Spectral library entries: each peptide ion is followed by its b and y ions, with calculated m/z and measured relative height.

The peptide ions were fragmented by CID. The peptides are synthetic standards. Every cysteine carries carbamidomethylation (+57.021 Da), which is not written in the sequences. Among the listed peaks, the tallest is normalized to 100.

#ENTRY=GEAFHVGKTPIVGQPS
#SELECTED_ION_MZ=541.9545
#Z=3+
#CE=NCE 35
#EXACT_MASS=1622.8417
203.103   20 "y2"
388.183   2 "y4"
464.238   4 "b9²⁺"
487.251   6 "y5"
569.306   12 "b11²⁺"
610.343   2 "y12²⁺"
618.840   12 "b12²⁺"
641.304   2 "b6"
647.351   2 "b13²⁺"
683.878   1 "y13²⁺"
697.388   3 "y7"
711.380   100 "b14²⁺"
719.396   8 "y14²⁺"
826.421   2 "b8"
927.468   2 "b9"

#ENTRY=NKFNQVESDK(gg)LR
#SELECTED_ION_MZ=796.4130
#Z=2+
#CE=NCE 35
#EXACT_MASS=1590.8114
243.145   10 "b2"
288.203   5 "y2"
390.214   29 "b3"
431.225   1 "y6²⁺"
474.233   3 "b8²⁺"
504.257   8 "b4"
530.341   66 "y3"
531.746   8 "b9²⁺"
601.810   4 "y9²⁺"
632.315   14 "b5"
645.368   18 "y4"
652.815   3 "b10²⁺"
675.344   14 "y10²⁺"
709.357   1 "b11²⁺"
731.383   39 "b6"
732.400   79 "y5"
739.392   68 "y11²⁺"
860.426   24 "b7"
861.442   100 "y6"
947.458   6 "b8"
960.511   72 "y7"
1062.485   37 "b9"
1088.569   30 "y8"
1202.612   89 "y9"
1304.623   5 "b10"
1349.681   78 "y10"
1417.707   11 "b11"

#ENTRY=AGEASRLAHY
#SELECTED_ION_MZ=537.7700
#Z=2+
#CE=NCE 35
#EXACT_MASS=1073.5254
182.081   2 "y1"
258.108   2 "b3"
319.140   21 "y2"
329.146   2 "b4"
378.704   2 "b8²⁺"
390.177   6 "y3"
409.219   9 "y7²⁺"
447.233   100 "b9²⁺"
473.741   8 "y8²⁺"
502.251   10 "y9²⁺"
503.261   4 "y4"
572.279   6 "b6"
659.362   3 "y5"
685.363   11 "b7"
746.394   10 "y6"
756.400   68 "b8"
817.432   8 "y7"
893.459   8 "b9"
946.474   1 "y8"

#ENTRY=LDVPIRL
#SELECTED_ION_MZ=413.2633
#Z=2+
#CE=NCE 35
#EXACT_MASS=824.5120
132.102   3 "y1"
229.118   22 "b2"
249.674   2 "y4²⁺"
288.203   3 "y2"
299.208   21 "y5²⁺"
328.187   41 "b3"
347.716   13 "b6²⁺"
356.721   6 "y6²⁺"
401.287   4 "y3"
498.340   100 "y4"
538.324   2 "b5"
597.408   34 "y5"
694.425   6 "b6"
712.435   4 "y6"

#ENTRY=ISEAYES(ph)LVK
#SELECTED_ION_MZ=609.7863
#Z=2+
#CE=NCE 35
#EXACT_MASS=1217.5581
201.123   32 "b2"
246.181   9 "y2"
328.157   6 "y5²⁺"
330.166   12 "b3"
359.265   3 "y3"
401.203   41 "b4"
409.688   8 "y6²⁺"
445.207   14 "y7²⁺"
509.728   34 "y8²⁺"
526.264   42 "y4"
553.244   30 "y9²⁺"
564.266   33 "b5"
655.306   41 "y5"
693.309   13 "b6"
818.370   100 "y6"
860.307   2 "b7"
889.407   100 "y7"
973.391   3 "b8"
1018.449   71 "y8"
1072.460   19 "b9"
1105.481   45 "y9"

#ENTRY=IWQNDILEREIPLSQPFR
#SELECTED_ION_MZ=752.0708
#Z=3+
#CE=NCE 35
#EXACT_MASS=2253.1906
300.171   4 "b2"
419.240   6 "y3"
422.737   32 "y7²⁺"
428.229   2 "b3"
479.279   1 "y8²⁺"
547.299   3 "y4"
584.809   3 "b9²⁺"
621.851   2 "y10²⁺"
634.331   10 "y5"
649.330   32 "b10²⁺"
657.299   2 "b5"
686.373   3 "y11²⁺"
705.872   79 "b11²⁺"
742.915   3 "y12²⁺"
747.415   2 "y6"
799.457   3 "y13²⁺"
810.941   4 "b13²⁺"
844.468   100 "y7"
854.457   3 "b14²⁺"
856.970   3 "y14²⁺"
913.992   12 "y15²⁺"
918.486   3 "b15²⁺"
957.552   2 "y8"
978.021   33 "y16²⁺"
1012.510   2 "b8"
1071.061   2 "y17²⁺"
1297.654   5 "b10"
1410.738   13 "b11"

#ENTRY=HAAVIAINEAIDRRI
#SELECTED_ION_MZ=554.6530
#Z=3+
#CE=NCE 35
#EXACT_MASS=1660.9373
209.103   10 "b2"
222.656   11 "y3²⁺"
280.140   3 "b3"
372.230   3 "y6²⁺"
379.209   3 "b4"
444.304   5 "y3"
460.253   1 "b9²⁺"
492.293   2 "b5"
493.773   2 "y8²⁺"
495.772   2 "b10²⁺"
563.330   2 "b6"
585.833   4 "y10²⁺"
642.375   14 "y11²⁺"
672.415   2 "y5"
676.414   2 "b7"
691.909   11 "y12²⁺"
727.428   100 "y13²⁺"
762.946   57 "y14²⁺"
919.500   1 "b9"
1218.648   5 "b12"

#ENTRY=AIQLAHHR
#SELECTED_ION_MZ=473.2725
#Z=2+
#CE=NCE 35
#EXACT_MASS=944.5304
175.119   55 "y1"
185.128   24 "b2"
260.641   2 "y4²⁺"
312.178   67 "y2"
313.187   76 "b3"
317.687   7 "b6²⁺"
381.212   89 "y6²⁺"
386.217   5 "b7²⁺"
426.271   35 "b4"
437.754   38 "y7²⁺"
449.237   91 "y3"
497.308   20 "b5"
520.274   96 "y4"
633.358   100 "y5"
634.367   60 "b6"
761.417   53 "y6"
771.426   38 "b7"

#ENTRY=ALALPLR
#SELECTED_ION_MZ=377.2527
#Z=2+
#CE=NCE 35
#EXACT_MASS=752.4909
175.119   7 "y1"
185.128   40 "b2"
256.166   15 "b3"
285.192   3 "y5²⁺"
288.203   4 "y2"
341.734   9 "y6²⁺"
369.250   35 "b4"
385.256   33 "y3"
466.302   3 "b5"
498.340   19 "y4"
569.377   100 "y5"

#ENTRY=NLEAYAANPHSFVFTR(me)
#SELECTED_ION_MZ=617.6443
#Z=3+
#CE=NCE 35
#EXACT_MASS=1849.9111
228.134   9 "b2"
357.177   9 "b3"
428.214   5 "b4"
437.251   1 "y3"
454.243   4 "y7²⁺"
502.769   9 "y8²⁺"
536.319   3 "y4"
559.791   19 "y9²⁺"
584.773   2 "b11²⁺"
591.277   6 "b5"
595.309   22 "y10²⁺"
630.828   16 "y11²⁺"
662.314   3 "b6"
683.388   2 "y5"
712.359   33 "y12²⁺"
733.352   4 "b7"
747.878   53 "y13²⁺"
770.420   2 "y6"
812.399   100 "y14²⁺"
831.899   1 "b15²⁺"
847.394   3 "b8"
1004.531   2 "y8"

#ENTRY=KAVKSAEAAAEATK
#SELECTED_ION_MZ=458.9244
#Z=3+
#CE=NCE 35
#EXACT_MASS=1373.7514
147.113   3 "y1"
248.160   4 "y2"
260.142   3 "y5²⁺"
293.190   2 "b6²⁺"
295.661   5 "y6²⁺"
299.208   10 "b3"
319.198   20 "y3"
331.179   8 "y7²⁺"
357.711   5 "b7²⁺"
393.229   8 "b8²⁺"
395.701   1 "y8²⁺"
427.303   6 "b4"
428.748   9 "b9²⁺"
431.219   3 "y9²⁺"
448.240   19 "y4"
464.267   1 "b10²⁺"
474.735   1 "y10²⁺"
514.335   2 "b5"
519.277   50 "y5"
528.788   9 "b11²⁺"
538.783   17 "y11²⁺"
564.306   6 "b12²⁺"
585.372   4 "b6"
588.317   26 "y12²⁺"
590.314   44 "y6"
614.830   19 "b13²⁺"
623.836   100 "y13²⁺"
661.352   34 "y7"
714.414   4 "b7"
785.452   3 "b8"
790.394   6 "y8"
856.489   2 "b9"
861.431   3 "y9"
948.463   8 "y10"

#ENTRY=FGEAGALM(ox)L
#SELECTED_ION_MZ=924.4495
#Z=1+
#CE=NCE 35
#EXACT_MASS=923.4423
279.137   3 "y2"
392.221   9 "y3"
405.177   3 "b4"
462.198   3 "b5"
463.258   5 "y4"
520.280   14 "y5"
533.235   19 "b6"
591.317   25 "y6"
646.320   73 "b7"
720.360   12 "y7"
777.381   13 "y8"
793.355   100 "b8"